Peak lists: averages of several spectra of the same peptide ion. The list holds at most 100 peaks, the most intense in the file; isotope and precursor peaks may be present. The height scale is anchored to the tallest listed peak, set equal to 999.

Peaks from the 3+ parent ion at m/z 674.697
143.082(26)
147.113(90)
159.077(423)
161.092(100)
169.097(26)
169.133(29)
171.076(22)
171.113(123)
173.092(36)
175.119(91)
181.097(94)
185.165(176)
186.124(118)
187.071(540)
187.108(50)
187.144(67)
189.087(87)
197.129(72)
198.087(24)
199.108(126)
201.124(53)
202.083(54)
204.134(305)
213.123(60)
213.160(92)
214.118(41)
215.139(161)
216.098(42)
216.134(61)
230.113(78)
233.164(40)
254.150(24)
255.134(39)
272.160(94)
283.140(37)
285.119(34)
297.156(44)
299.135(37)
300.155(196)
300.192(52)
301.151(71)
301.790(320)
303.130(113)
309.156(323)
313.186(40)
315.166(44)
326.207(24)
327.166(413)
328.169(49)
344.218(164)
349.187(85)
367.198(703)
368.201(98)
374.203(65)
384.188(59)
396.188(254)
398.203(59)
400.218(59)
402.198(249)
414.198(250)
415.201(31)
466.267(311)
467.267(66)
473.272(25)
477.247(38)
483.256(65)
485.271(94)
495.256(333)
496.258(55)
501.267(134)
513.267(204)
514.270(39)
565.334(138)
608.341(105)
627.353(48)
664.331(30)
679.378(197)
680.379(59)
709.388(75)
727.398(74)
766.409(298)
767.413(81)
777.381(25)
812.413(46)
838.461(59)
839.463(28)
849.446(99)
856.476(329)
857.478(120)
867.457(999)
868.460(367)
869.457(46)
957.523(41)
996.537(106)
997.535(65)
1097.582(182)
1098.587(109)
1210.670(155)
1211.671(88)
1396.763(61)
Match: DAIPTQSVLTI[Oxidation]TSNVVYGK
Chance of being right: 0.99
Modifications: oxidation on I11; Theoretical neutral mass: 2021.0681 Da; Share of listed intensity explained: 77%; Backbone bonds with an ion: 14 of 18; Residues whose order the peaks leave open: D1-A2, P4-Q6, S7-V8
Fragment assignments:
147.11	y_1
204.13	y_2
367.20	y_3
466.27	y_4
565.33	y_5
679.38	y_6
766.41	y_7
867.46	y_8
996.54	y_9
1097.58	y_10
1210.67	y_11
1396.76	y_13
187.07	b_2
300.16	b_3
812.41	b_8
186.12	y_2-H2O
187.11	y_2-NH3
349.19	y_3-H2O
849.45	y_8-H2O
159.08	a_2
272.16	a_3
161.09	int TS-CO
171.08	int TS-H2O
171.11	int PT-CO
181.10	int PT-H2O
185.17	int VL-CO
187.14	int LT-CO
189.09	int TS
197.13	int LT-H2O
198.09	int QS-H2O
199.11	int PT
202.08	int SN
213.16	int VL
214.12	int NV
215.14	int LT
216.10	int QS
230.11	int TQ
283.14	int SNV-H2O
285.12	int TSN-H2O
297.16	int QSV-H2O
300.19	int SVL
301.15	int SNV
303.13	int TSN
309.16	int PTQ-H2O
313.19	int NVV
315.17	int QSV
326.21	int LTI[Oxidation]-H2O
327.17	int PTQ
344.22	int LTI[Oxidation]
400.22	int SNVV
402.20	int TSNV
414.20	int PTQS
513.27	int PTQSV
328.17	int PTQ isotope
368.20	y_3 isotope
415.20	int PTQS isotope
467.27	y_4 isotope
514.27	int PTQSV isotope
680.38	y_6 isotope
767.41	y_7 isotope
868.46	y_8 isotope
869.46	y_8 2nd isotope
997.54	y_9 isotope
1098.59	y_10 isotope
1211.67	y_11 isotope

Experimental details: Source species: Escherichia coli. Fragmentation: HCD.